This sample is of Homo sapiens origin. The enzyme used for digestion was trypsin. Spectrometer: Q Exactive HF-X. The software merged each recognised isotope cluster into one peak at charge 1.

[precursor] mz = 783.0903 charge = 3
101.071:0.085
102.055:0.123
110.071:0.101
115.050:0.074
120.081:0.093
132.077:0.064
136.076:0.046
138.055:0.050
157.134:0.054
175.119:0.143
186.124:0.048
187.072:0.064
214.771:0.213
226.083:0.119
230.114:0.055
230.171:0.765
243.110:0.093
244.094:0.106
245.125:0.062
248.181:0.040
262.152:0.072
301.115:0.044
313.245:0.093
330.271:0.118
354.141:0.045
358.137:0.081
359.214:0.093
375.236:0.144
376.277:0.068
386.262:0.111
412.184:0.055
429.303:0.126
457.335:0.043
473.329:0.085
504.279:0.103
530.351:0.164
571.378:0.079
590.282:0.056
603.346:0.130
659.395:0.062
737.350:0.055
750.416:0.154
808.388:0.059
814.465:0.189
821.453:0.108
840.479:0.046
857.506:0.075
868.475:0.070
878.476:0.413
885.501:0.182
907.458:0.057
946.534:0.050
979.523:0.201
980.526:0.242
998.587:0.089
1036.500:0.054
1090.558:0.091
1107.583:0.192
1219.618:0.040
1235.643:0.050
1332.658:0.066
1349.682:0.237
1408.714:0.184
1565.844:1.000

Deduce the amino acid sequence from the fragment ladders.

The precursor, m/z 783.0903 with charge state 3+, has neutral mass 2346.249 Da.

The y ions, taken from the C-terminus, build up from water plus a proton (19.018):
y1 175.119: +156.101 = R
y2 262.152: +87.033 = S
y3 375.236: +113.084 = L/I
y4 504.279: +129.043 = E
y5 603.346: +99.067 = V
y6 750.416: +147.070 = F
y7 821.453: +71.037 = A
y8 878.476: +57.023 = G
y9 979.523: +101.047 = T
y10 1107.583: +128.060 = Q
y11 1235.643: +128.060 = Q
y12 1349.682: +114.039 = N
Difference between MH+ and the last y ion: 997.57 = a gap (residues unknown)

Series: b; read from: N-terminus; start: a proton (1.007):
b ion 115.050: +114.043 = tentatively N, or G + G
b ion 244.094: +129.044 = E
b ion 358.137: +114.043 = N
b ion 814.465: +456.328 = a gap that fits K(+229.16) + V (order open)
b ion 885.501: +71.036 = A
b ion 998.587: +113.086 = L/I

These singly charged ions give only part of the sequence: [114.043 Da]EN[456.328 Da]ALNQQTGAFVELSR. Any L could be I.

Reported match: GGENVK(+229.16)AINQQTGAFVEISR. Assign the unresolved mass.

114.043 = GG (calculated 114.043)
456.328 = VK(+229.16) (calculated 456.326)
Total: 2346.249 Da calculated, 2346.249 Da from the precursor.

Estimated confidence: high, 99%
Peak annotations:
| m/z | ion |
|---|---|
| 101.071 | imm Q |
| 102.055 | imm E |
| 115.050 | b2 |
| 120.081 | imm F |
| 175.119 | y1 |
| 226.083 | b3-H2O |
| 230.114 | TGA internal |
| 230.171 | intact tag |
| 244.094 | b3 |
| 245.125 | y2-NH3 |
| 262.152 | y2 |
| 301.115 | GEN internal |
| 358.137 | b4 |
| 375.236 | y3 |
| 504.279 | y4 |
| 571.378 | NVK(+229.16) internal |
| 603.346 | y5 |
| 750.416 | y6 |
| 814.465 | b6 |
| 821.453 | y7 |
| 857.506 | a7 |
| 868.475 | b7-NH3 |
| 878.476 | y8 |
| 885.501 | b7 |
| 979.523 | y9 |
| 980.526 | y9 13C |
| 998.587 | b8 |
| 1090.558 | y10-NH3 |
| 1107.583 | y10 |
| 1235.643 | y11 |
| 1332.658 | y12-NH3 |
| 1349.682 | y12 |